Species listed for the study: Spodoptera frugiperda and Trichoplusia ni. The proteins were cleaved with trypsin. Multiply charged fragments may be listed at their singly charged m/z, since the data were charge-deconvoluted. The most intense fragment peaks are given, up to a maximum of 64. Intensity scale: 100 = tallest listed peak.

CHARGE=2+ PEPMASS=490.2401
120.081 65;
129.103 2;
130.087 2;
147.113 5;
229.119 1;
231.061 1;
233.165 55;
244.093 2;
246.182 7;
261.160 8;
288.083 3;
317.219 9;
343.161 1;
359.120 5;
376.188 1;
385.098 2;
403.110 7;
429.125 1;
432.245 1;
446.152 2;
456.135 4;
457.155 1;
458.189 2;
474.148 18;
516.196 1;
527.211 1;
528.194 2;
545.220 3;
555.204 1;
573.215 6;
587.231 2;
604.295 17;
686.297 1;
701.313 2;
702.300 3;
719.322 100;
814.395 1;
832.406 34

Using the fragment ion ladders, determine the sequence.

For precursor m/z 490.2401 and charge 2+: neutral mass 978.466 Da.

The y series is read from the C-terminus and starts from water plus a proton (19.018):
y1 147.113: +128.095 = K
y2 246.182: +99.069 = V
y3 317.219: +71.037 = A
y4 432.245: +115.026 = D
y6 604.295: +172.050 = possibly D + G (order not shown)
y7 719.322: +115.027 = D
y8 832.406: +113.084 = L/I
From the last y ion to the intact peptide (MH+): 147.07 = F

b ions: N-terminus first, starting mass one proton (1.007):
b2 261.160: +260.153 = possibly F + L/I (order not shown)
b3 376.188: +115.028 = D

These singly charged ions give only part of the sequence: FLD[172.050 Da]DAVK. Leu and Ile weigh the same, so both are written L.

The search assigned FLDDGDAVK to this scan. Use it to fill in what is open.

172.050 = DG (calculated 172.048)
The peptide's calculated mass is 978.466 Da.

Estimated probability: 0.99
Fragment ions: F immonium (120.08) | y1-H2O (129.10) | y1-NH3 (130.09) | y1 (147.11) | int LD (229.12) | int DD (231.06) | a2 (233.17) | int GDA (244.09) | y2 (246.18) | b2 (261.16) | int DDG (288.08) | y3 (317.22) | int GDAV (343.16) | int DGDA (359.12) | b3 (376.19) | int DDGD (403.11) | y4 (432.25) | y6 (604.30) | y7-H2O (701.31) | y7-NH3 (702.30) | y7 (719.32) | y8-H2O (814.40) | y8 (832.41)